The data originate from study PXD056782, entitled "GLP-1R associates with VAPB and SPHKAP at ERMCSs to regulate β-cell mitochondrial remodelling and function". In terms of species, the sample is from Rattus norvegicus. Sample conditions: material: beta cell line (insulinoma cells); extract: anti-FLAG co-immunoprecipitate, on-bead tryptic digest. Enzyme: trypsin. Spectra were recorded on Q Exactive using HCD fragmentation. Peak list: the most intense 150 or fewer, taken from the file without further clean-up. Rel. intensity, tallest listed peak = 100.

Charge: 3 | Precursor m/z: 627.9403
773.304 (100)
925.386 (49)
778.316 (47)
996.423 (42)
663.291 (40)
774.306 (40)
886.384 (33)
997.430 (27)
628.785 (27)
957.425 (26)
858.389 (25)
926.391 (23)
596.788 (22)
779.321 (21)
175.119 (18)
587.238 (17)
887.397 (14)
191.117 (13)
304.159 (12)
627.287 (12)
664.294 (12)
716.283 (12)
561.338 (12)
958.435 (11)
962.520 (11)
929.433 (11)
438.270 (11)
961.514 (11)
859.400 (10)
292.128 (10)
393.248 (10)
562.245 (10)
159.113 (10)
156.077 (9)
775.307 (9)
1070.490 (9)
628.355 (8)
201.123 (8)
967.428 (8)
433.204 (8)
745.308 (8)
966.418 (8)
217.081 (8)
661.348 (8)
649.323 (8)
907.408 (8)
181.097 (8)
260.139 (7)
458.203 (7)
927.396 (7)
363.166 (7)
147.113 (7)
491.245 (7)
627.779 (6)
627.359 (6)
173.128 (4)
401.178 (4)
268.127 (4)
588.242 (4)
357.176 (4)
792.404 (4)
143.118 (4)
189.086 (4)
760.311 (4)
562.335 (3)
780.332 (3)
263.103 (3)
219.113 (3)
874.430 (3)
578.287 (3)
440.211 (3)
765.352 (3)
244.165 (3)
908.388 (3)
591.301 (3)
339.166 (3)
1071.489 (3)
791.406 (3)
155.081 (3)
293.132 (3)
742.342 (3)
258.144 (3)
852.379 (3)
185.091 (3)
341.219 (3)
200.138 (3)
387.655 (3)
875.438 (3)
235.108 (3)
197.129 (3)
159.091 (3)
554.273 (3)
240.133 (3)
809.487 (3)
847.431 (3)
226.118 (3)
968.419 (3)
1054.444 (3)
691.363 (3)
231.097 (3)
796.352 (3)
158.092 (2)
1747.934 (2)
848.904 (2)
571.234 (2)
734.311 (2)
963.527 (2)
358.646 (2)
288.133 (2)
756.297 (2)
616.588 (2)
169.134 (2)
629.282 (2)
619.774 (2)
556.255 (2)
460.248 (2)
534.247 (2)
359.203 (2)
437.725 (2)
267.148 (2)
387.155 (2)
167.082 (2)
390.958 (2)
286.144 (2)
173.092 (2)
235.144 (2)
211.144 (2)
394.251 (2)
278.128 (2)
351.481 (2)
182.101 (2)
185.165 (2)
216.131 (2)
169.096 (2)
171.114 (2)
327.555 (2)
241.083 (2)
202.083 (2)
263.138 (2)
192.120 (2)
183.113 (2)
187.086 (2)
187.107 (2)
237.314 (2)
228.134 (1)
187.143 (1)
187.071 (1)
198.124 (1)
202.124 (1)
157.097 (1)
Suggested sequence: REDGEEGIAFDTEEER
Probability correct: 0.99
Elemental formula: C76H116N22O34 | Intensity explained: 59% | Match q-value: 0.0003 | From protein: RNA helicase (Dhx38, D4A321) | Position in protein: 298-313 | Species: Rattus norvegicus | Stretches of unproven order: R1-D3
Peak annotations:
* 143.118 = internal GI-CO
* 158.092 = y1-NH3
* 171.114 = internal GI
* 175.119 = y1
* 187.071 = internal GE
* 189.086 = internal DT-CO
* 191.117 = internal AF-CO
* 192.120 = internal AF-CO+i
* 217.081 = internal DT
* 219.113 = internal AF
* 231.097 = internal TE
* 235.108 = internal FD-CO
* 263.103 = internal FD
* 304.159 = y2
* 358.646 = b6²⁺
* 387.155 = b7²⁺
* 401.178 = b3
* 433.204 = y3
* 458.203 = b4
* 562.245 = y4
* 587.238 = b5
* 588.242 = b5+i
* 663.291 = y5
* 664.294 = y5+i
* 716.283 = b6
* 745.308 = a7
* 760.311 = y6-H2O
* 773.304 = b7
* 774.306 = b7+i
* 775.307 = b7+2i
* 778.316 = y6
* 779.321 = y6+i
* 858.389 = a8
* 886.384 = b8
* 925.386 = y7
* 926.391 = y7+i
* 927.396 = y7+2i
* 929.433 = a9
* 957.425 = b9
* 958.435 = b9+i
* 996.423 = y8
* 997.430 = y8+i